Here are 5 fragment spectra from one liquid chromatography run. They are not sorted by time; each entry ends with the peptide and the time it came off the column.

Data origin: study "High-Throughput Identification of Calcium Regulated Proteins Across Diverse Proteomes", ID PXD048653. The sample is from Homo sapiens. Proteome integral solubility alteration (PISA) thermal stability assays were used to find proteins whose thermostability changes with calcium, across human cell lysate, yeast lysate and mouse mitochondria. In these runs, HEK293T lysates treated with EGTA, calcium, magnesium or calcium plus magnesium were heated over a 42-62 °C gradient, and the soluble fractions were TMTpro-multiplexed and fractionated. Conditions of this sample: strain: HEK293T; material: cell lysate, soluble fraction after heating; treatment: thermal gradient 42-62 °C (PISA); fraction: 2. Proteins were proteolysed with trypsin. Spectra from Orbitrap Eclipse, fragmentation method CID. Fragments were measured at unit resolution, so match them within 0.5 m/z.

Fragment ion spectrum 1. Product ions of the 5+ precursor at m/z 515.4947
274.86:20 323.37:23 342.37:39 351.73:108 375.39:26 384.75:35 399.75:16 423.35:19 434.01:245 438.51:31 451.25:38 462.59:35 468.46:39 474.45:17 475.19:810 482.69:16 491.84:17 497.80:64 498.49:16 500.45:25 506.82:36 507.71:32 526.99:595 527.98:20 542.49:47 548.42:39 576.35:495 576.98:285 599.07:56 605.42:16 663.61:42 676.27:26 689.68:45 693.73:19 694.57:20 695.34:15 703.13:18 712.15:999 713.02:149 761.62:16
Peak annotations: y1 +K(tmtpro) = 451.25 | y2 +P = 548.42 | y6(2+) = 542.49 | y7(2+) +I = 599.07 | y9(2+) +PE = 712.15 | y9(3+) = 475.19 | b3(2+) +(tmtpro)-EK(tmtpro)W = 526.99 | b4(2+) +V = 576.35 | b2(2+) or b1 = 434.01
Proposed sequence: (tmtpro)-EK(tmtpro)WVPEITHHC(cam)PK(tmtpro)
Assignment confidence: firm, 99%
RT: 54.1 min

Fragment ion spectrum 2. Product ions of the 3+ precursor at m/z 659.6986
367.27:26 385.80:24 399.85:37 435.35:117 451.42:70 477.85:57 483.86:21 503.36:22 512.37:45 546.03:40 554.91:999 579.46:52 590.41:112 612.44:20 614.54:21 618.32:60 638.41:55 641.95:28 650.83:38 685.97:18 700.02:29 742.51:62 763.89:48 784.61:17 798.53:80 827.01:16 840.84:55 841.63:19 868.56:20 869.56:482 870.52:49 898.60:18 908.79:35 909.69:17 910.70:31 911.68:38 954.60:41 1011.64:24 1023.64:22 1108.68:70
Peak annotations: y1 +K(tmtpro) = 451.42 | y2 +Q = 579.46 | y3 +Y = 742.51 | y5 +PD = 954.60 | y5(2+) = 477.85 | y6 +G = 1011.64 | y7 +P = 1108.68 | y7(2+) = 554.91 | y8(2+) +A = 590.41 | b3 +(tmtpro)-LHG = 612.44 | b4 +W = 798.53 | b4(2+) = 399.85 | b5 +A = 869.56 | b5(2+) = 435.35 | b6(2+) +P = 483.86 | b7 +G = 1023.64 | b7(2+) = 512.37 | b9(2+) +PD = 618.32 | b10(2+) +Y = 700.02 | b11(2+) +Q = 763.89 | b7-H2O(2+) = 503.36 | b5 M+1 = 870.52
Proposed sequence: (tmtpro)-LHGWAPGPDYQK(tmtpro)
Assignment confidence: firm, 99%
RT: 58.7 min

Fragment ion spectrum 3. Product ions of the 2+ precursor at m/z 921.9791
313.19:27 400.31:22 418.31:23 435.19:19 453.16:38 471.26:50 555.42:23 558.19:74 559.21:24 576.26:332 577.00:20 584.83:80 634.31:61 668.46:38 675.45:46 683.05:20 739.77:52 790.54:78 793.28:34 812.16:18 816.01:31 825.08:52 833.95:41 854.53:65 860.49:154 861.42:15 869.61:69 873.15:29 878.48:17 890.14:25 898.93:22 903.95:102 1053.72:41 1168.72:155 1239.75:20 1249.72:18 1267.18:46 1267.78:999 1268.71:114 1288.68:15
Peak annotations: y6 = 576.26 | y7 +V = 675.45 | b1 +(tmtpro)-L = 418.31 | b2 +H = 555.42 | b3 +L = 668.46 | b5 +AD = 854.53 | b7 +AQ = 1053.72 | b8 +D = 1168.72 | b9 +V = 1267.78 | y6-H2O = 558.19 | b9-H2O = 1249.72 | b14-H2O(2+) = 860.49 | a9 = 1239.75 | y6-H2O M+1 = 559.21 | b9 M+1 = 1268.71
Proposed sequence: (tmtpro)-LHLADAQDVPNTSAS
Assignment confidence: firm, 99%
RT: 52.1 min

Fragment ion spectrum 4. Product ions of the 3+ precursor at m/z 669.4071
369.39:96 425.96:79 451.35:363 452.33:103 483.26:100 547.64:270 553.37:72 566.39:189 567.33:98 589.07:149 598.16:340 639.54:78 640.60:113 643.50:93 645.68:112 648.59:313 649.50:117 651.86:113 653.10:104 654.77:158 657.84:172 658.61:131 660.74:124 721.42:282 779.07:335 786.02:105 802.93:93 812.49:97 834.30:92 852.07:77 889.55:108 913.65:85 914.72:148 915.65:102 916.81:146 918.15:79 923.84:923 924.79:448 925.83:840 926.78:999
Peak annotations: y1 +K(tmtpro) = 451.35 | y2 +D = 566.39 | y4 +FV = 812.49 | y5 +T = 913.65 | b1(2+) +(tmtpro)-K(tmtpro) = 369.39 | b2(2+) +I = 425.96 | b4(2+) +NE = 547.64 | b5(2+) +T = 598.16 | b7(2+) +FV = 721.42 | b5-H2O(2+) = 589.07 | y1 M+1 = 452.33
Proposed sequence: (tmtpro)-K(tmtpro)INETFVDK(tmtpro)
Assignment confidence: firm, 99%
RT: 60.6 min

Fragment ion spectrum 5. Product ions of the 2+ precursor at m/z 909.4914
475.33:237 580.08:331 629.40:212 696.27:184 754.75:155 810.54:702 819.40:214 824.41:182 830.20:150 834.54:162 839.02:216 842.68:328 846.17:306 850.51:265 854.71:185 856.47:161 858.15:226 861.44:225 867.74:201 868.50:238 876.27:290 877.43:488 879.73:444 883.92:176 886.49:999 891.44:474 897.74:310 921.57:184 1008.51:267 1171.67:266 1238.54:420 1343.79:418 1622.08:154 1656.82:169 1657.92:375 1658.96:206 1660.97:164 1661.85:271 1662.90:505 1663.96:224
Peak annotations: y2 +EK(tmtpro) = 580.08 | y4 +ED = 824.41 | y5 +P = 921.57 | y6 +S = 1008.51 | y7 +Y = 1171.67 | y9 +TA = 1343.79 | b2 +(tmtpro)-AV = 475.33 | b5 +TAY = 810.54 | b6 +S = 897.74 | b9 +PED = 1238.54 | b4-H2O = 629.40
Proposed sequence: (tmtpro)-AVTAYSPEDEK(tmtpro)
Assignment confidence: firm, 99%
RT: 42.8 min